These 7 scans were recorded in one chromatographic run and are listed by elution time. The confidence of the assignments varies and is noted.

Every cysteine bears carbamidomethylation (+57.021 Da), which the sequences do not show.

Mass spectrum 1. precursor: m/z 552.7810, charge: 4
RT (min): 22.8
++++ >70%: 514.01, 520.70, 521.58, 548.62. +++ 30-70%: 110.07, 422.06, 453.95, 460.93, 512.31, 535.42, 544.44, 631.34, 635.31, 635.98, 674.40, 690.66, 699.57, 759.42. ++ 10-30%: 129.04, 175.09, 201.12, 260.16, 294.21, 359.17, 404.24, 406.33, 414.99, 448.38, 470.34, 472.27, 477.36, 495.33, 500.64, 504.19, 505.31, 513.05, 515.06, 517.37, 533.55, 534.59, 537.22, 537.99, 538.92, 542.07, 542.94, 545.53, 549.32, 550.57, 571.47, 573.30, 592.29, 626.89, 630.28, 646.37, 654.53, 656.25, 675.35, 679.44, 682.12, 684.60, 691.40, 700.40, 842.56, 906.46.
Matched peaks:
* 175.09 = y(1) +R
* 514.01 = y(8)²⁺
* 571.47 = y(9)²⁺ +D
* 635.31 = y(10)²⁺ +Q
* 699.57 = y(11)²⁺ +Q
* 512.31 = y(12)³⁺ +H
* 359.17 = b(3) +RSD
* 472.27 = b(4) +L
* 573.30 = b(5) +T
* 674.40 = b(6) +T
* 406.33 = b(7)²⁺ +H
* 470.34 = b(8)²⁺ +Q
* 129.04 = a(1)
* 548.62 = precursor-H2O⁴⁺
* 110.07 = imm(H)
* 675.35 = b(6) isotope
Likeliest peptide: RSDLTTHQQDHLGQRPYR (confidence 0.98)
Elemental formula: C92H146N34O30
Bonds covered: 9 of 17
Order not fixed by the main ion series: R1-D3, H11-Y17

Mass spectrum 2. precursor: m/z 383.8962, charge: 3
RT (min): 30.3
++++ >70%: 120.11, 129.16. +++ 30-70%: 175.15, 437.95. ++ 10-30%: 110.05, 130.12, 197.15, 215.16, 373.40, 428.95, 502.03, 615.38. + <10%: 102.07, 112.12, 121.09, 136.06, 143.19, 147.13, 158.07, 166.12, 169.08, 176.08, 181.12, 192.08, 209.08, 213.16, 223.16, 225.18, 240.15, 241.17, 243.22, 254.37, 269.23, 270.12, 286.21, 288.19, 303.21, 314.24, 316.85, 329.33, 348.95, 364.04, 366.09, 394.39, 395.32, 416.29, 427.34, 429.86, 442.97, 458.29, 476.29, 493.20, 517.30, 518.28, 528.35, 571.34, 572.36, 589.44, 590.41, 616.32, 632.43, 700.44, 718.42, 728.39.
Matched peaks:
* 175.15 = y(1) +R
* 632.43 = y(5)
* 316.85 = y(5)²⁺
* 373.40 = y(6)²⁺ +L
* 437.95 = y(7)²⁺ +E
* 502.03 = y(8)²⁺ +K
* 303.21 = b(5)²⁺
* 615.38 = y(5)-NH3
* 428.95 = y(7)-H2O²⁺
* 120.11 = imm(F)
* 616.32 = y(5)-NH3 isotope
Likeliest peptide: FKELSTLRR (confidence 0.98)
Elemental formula: C51H88N16O14
Bonds covered: 6 of 8
Order not fixed by the main ion series: T6-R8

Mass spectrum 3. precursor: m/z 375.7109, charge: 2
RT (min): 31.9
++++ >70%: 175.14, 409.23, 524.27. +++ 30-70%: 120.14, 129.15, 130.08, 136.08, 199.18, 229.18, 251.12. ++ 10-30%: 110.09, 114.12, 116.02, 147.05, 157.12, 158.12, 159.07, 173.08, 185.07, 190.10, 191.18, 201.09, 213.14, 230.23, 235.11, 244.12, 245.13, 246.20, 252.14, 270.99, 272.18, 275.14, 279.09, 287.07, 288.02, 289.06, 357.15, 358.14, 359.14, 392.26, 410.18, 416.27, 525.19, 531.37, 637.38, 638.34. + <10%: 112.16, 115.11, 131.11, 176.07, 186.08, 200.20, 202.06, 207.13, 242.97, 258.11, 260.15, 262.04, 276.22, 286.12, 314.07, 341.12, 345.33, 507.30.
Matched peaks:
* 147.05 = y(1) +K
* 246.20 = y(2) +V
* 409.23 = y(3) +Y
* 229.18 = b(3) +NGG
* 129.15 = y(1)-H2O
* 392.26 = y(3)-NH3
* 201.09 = a(3)
* 136.08 = imm(Y)
* 410.18 = y(3) isotope
Likeliest peptide: NGGLYVK (confidence 0.25)

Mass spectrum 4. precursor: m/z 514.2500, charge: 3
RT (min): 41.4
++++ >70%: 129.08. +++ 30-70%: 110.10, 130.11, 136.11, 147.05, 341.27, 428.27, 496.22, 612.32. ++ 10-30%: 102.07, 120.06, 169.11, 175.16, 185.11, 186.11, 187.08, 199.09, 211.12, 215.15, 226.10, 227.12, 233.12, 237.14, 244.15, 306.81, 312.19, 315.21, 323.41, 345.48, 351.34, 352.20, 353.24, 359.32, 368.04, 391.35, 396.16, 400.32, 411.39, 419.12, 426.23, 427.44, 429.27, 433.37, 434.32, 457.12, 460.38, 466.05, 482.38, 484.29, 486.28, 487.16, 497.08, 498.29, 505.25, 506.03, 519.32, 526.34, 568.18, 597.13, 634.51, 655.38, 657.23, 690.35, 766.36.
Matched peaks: no ion series assigned
Likeliest peptide: unknown

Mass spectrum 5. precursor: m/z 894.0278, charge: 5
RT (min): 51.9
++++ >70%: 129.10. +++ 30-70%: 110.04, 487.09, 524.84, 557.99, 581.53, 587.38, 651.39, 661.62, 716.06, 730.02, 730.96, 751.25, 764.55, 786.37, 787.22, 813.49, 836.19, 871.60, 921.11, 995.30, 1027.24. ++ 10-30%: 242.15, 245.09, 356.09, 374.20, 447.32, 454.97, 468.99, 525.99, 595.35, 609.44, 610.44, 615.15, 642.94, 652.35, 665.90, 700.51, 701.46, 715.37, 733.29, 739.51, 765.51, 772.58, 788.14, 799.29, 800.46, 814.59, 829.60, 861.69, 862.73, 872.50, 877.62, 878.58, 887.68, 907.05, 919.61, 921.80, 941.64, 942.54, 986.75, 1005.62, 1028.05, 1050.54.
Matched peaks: no ion series assigned
Likeliest peptide: not identified

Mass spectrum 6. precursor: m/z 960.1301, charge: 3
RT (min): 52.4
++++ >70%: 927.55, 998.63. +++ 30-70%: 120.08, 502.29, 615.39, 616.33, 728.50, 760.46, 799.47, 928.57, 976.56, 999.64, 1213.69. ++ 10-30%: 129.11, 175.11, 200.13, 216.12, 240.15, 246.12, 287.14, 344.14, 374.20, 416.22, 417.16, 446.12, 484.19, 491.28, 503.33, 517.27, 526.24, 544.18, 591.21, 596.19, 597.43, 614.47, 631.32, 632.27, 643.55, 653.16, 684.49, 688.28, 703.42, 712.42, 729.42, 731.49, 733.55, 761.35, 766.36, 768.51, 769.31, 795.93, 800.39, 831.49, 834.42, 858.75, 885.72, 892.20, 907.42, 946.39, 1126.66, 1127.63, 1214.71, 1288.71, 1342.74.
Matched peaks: no ion series assigned
Likeliest peptide: unknown

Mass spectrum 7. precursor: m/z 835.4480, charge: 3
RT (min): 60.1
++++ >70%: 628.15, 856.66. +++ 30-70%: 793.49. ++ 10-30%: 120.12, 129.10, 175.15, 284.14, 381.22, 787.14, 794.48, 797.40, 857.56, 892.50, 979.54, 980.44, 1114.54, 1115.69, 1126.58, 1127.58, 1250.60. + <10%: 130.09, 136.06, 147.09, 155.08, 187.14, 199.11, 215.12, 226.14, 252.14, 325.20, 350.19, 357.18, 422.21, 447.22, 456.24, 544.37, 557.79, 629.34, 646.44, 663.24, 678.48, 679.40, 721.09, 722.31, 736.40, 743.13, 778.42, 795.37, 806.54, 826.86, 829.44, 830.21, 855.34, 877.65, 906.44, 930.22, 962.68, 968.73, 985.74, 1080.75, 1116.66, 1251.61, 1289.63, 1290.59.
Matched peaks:
* 175.15 = y(1) +R
* 646.44 = y(5)
* 985.74 = y(8) +EPL
* 628.15 = y(10)²⁺ +LR
* 962.68 = y(17)²⁺
* 797.40 = y(21)³⁺
* 215.12 = b(2) +DV
* 678.48 = b(6)
* 793.49 = b(7) +D
* 1250.60 = b(12)
* 930.22 = b(17)²⁺
* 187.14 = a(2)
* 856.66 = y(7) or y(15)²⁺
* 120.12 = imm(F)
* 794.48 = b(7) isotope
* 1251.61 = b(12) isotope
Likeliest peptide: DVIPRPDPGTSDLREPLPVQFR (confidence 0.90)
Elemental formula: C111H178N32O34
Bonds covered: 9 of 21
Order not fixed by the main ion series: I3-R5, P8-D12, L13-R14, E15-L17, P18-F21

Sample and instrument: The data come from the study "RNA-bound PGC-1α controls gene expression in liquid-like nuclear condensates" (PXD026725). The sample was sourced from Mus musculus. Cleaved with trypsin. Low-resolution MS/MS; allow 0.5 m/z on fragment masses.